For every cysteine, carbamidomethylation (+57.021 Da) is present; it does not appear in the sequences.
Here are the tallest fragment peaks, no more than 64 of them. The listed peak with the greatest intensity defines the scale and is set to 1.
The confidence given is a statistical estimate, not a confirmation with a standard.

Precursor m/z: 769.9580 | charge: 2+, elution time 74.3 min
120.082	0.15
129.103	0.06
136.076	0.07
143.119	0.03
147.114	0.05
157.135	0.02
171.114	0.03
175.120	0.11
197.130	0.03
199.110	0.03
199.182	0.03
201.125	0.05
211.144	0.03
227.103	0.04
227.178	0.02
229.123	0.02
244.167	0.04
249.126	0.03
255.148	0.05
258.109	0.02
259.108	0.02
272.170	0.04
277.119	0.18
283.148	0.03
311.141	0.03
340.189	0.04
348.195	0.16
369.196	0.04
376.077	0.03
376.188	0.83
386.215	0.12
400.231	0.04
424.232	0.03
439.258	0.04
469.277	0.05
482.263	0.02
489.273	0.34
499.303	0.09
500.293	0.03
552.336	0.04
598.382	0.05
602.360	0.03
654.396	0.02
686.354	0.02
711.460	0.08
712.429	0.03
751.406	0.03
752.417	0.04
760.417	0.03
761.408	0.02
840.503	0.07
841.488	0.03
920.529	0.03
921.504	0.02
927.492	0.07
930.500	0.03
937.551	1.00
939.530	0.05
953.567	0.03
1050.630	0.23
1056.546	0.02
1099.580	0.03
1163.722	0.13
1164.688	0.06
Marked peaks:
  175.120 y1
  386.215 y3
  499.303 y4
  711.460 y6
  840.503 y7
  937.551 y8
  469.277 y8++
  1050.630 y9
  1163.722 y10
  277.119 b2
  376.188 b3
  489.273 b4
  602.360 b5
  920.529 y8-NH3
  259.108 b2-H2O
  249.126 a2
  348.195 a3
  199.110 int. PE-CO
  199.182 int. II-CO
  211.144 int. IP
  227.103 int. PE
  227.178 int. II
  340.189 int. IPE
  439.258 int. PELV
  120.082 imm F
First choice: [+27.9949]-TFVIIPELVLPNR (0.90)
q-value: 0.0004 | Protein match: Cadherin-related family member 2 (CDHR2, Q9BYE9) | Protein positions: 934-946 | Protein's organism: Homo sapiens | Neutral mass: 1537.901 Da | Residues the ladder does not order: T1-F2, L8-V9, P11-N12

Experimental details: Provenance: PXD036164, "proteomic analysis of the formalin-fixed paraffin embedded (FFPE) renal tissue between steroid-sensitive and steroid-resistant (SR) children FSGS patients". Source species: Homo sapiens. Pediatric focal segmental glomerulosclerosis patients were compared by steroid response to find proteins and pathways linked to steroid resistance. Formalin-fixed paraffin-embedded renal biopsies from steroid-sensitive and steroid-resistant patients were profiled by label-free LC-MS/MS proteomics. The sample: material: kidney biopsy, formalin-fixed paraffin-embedded; clinical group: focal segmental glomerulosclerosis (children). Protease: trypsin. Peptides were fragmented with HCD and the spectra were recorded on Q Exactive HF.